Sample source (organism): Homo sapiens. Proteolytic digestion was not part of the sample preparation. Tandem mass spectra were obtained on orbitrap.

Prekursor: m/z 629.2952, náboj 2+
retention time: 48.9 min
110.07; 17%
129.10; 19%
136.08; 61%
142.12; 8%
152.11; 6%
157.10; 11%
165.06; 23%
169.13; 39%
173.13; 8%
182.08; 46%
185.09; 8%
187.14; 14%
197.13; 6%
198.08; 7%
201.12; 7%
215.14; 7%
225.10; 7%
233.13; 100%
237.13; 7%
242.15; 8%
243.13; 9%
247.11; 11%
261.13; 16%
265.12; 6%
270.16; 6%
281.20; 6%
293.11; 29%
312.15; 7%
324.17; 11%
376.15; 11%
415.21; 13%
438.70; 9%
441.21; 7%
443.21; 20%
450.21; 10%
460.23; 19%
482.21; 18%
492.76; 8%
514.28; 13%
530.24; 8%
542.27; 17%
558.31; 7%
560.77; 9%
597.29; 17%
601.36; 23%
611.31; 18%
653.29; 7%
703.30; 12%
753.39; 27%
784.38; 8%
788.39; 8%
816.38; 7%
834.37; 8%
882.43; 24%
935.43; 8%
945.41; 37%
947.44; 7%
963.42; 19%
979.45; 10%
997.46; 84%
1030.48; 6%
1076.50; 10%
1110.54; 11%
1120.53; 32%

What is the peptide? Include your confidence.
M[Oxidation]IDETRNSLY
Probability: 99%

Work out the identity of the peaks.
136.08 is immonium Y, 173.13 is int SL-CO, 182.08 is y1, 197.13 is b2-CH4SO, 201.12 is int SL, 233.13 is a2, 261.13 is b2, 312.15 is b3-CH4SO, 376.15 is b3, 438.70 is b7++, 482.21 is b8++, 530.24 is b9-NH3++, 597.29 is precursor-CH4SO++, 753.39 is y6, 882.43 is y7, 935.43 is a8, 945.41 is b8-H2O, 963.42 is b8, 979.45 is y8-H2O, 997.46 is y8, 1076.50 is b9, 1110.54 is y9

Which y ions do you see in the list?
y1, y6, y7, y8 and y9.

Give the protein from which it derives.
MICOS complex subunit MIC60 (IMMT, Q16891), residues 647 to 656.

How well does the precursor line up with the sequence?
The m/z calculates to 629.2926, so the error is +4.1 ppm.